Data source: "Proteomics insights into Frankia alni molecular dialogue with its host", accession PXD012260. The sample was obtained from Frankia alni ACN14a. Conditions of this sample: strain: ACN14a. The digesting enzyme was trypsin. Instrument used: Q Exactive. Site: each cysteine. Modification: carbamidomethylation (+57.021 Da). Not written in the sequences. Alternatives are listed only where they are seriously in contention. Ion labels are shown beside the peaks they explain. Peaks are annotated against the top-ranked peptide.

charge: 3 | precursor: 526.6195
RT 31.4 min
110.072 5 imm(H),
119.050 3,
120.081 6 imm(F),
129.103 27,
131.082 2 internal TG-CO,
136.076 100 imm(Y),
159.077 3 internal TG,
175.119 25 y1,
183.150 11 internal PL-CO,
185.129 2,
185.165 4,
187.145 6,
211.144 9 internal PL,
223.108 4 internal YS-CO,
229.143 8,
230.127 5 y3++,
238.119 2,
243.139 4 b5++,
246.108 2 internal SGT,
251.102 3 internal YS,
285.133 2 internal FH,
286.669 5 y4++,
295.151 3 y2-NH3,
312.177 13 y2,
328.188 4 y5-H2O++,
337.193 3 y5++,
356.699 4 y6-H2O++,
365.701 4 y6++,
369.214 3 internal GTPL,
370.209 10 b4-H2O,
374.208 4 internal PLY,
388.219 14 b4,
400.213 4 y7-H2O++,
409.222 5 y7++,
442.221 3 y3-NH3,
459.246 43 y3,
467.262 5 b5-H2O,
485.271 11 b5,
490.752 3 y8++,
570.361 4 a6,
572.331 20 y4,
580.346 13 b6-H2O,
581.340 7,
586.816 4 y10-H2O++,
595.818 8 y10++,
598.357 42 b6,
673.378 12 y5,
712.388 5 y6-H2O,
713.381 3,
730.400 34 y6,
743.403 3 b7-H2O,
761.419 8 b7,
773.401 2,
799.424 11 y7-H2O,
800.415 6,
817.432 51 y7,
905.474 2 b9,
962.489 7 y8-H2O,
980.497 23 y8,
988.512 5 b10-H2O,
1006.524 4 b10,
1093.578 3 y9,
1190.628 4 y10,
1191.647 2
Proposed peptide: KTGTPLYSGTIFHR, 99%
Modified residues: none
Formula: C72H112N20O20
Monoisotopic mass: 1576.8362 Da
Intensity explained: 89%
Backbone bonds with an ion: 10 of 13
Source protein: Peptidyl-prolyl cis-trans isomerase (fkpA, Q0RB00)
Protein's organism: Frankia alni
Precursor neutral mass: 1576.837 Da
Residues whose order the peaks leave open: K1-T4